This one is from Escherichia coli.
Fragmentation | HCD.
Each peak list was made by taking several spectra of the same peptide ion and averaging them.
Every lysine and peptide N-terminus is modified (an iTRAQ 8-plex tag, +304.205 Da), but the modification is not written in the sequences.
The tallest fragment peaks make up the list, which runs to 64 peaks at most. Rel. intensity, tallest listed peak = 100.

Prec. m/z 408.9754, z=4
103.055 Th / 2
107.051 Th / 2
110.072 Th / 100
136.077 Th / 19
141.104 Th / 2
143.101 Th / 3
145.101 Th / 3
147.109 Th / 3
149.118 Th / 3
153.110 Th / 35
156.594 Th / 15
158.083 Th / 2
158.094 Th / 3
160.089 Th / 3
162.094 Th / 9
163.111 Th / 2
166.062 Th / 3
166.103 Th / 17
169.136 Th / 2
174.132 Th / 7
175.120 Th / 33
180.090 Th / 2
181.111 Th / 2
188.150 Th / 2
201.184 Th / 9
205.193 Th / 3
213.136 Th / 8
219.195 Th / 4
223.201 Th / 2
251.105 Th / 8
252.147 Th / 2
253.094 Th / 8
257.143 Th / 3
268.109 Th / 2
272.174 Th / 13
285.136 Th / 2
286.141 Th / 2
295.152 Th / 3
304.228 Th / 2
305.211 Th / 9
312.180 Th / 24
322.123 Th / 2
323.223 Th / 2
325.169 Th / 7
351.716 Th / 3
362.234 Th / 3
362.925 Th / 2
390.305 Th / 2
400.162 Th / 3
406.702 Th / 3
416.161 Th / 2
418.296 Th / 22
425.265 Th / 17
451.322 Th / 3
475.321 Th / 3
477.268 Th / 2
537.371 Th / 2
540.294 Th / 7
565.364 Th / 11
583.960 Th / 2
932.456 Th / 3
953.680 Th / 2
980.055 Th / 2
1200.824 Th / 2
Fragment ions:
immonium H	110.07
y1	175.12
y2	312.18
b1	418.30
immonium Y	136.08
y3	425.27
y2^2	156.59
b2	565.36
intact tag	305.21
internal-HD	253.09
y3^2	213.14
y4	540.29
y1-17	158.09
internal-FH-28	257.14
b3^2	351.72
y2-17	295.15
internal-FHD	400.16
a1	390.31
internal-FH	285.14
internal-HDY	416.16
a2	537.37
Putative peptide: LFHDYLDLHR (high)
Elemental formula: C69[13C]7H113N20[15N]O19; Explained intensity: 61%; Cleavages seen: 7 of 9; Source protein: Glycerol-3-phosphate acyltransferase (plsB, P0A7A7); Location: 104-113; Protein's organism: Escherichia coli